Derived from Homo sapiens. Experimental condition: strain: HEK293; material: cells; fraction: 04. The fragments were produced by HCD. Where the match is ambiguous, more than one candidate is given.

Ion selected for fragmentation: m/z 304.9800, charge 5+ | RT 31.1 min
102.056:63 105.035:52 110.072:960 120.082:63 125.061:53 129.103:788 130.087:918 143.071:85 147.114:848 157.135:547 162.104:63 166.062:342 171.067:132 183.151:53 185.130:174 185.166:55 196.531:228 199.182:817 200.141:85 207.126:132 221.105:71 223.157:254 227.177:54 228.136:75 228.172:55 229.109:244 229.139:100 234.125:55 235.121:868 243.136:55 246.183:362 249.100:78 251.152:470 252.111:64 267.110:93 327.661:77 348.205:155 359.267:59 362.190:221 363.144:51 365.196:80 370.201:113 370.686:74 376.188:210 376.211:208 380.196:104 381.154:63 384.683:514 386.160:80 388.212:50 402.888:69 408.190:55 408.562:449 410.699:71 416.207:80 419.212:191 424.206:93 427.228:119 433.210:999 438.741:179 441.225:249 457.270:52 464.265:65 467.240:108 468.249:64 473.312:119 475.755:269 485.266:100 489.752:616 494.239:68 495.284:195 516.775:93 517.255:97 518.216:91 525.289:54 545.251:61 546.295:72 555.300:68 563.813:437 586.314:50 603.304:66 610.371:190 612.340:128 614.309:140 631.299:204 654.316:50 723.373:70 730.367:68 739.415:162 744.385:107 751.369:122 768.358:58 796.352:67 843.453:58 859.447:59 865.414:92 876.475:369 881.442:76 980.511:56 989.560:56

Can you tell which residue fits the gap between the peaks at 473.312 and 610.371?
Taking the difference yields 137.059, in agreement with histidine (H), residue mass 137.059.

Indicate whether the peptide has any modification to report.
Nope.

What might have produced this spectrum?
ALLPHLHEHNLVK 90%

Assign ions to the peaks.
102.056: imm(E) | 110.072: imm(H) | 129.103: y(1)-18 | 130.087: y(1)-17 | 147.114: y(1) | 157.135: a(2) | 185.130: b(2) | 228.172: y(2)-18 | 246.183: y(2) | 348.205: internal-LPH | 359.267: y(3) | 363.144: internal-EHN-18 | 365.196: internal-HNL | 376.211: y(9)^3 | 380.196: internal-LHE | 381.154: internal-EHN | 388.212: b(10)^3 | 408.562: y(10)^3 | 438.741: y(7)^2 | 464.265: internal-HNLV | 473.312: y(4) | 485.266: internal-PHLH | 494.239: internal-EHNL | 495.284: y(8)^2 | 517.255: internal-HLHE | 518.216: internal-HEHN | 555.300: y(9)-17^2 | 563.813: y(9)^2 | 610.371: y(5) | 612.340: y(10)^2 | 614.309: internal-PHLHE | 739.415: y(6) | 751.369: internal-PHLHEH | 859.447: y(7)-17 | 876.475: y(7) | 989.560: y(8)